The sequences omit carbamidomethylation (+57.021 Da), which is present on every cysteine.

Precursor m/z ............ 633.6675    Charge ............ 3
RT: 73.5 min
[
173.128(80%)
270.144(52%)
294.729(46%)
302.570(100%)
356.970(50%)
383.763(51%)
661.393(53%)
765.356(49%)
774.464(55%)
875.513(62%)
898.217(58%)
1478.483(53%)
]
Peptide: SCISLFGSTATITIQATK 0.60
Neutral mass: 1897.981 Da
Fragment assignments:
875.513,y8+
774.464,y7+
661.393,y6+
765.356,b7+

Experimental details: Sample source (organism): Aspergillus brasiliensis CBS 101740. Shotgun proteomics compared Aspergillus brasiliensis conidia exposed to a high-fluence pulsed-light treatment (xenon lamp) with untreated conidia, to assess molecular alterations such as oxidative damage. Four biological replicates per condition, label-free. Sample conditions: strain: CBS 101740; material: conidia; treatment: pulsed light; dose: 1.24 J/cm2. Protein digestion was performed with trypsin. Instrument for these spectra: Q Exactive HF.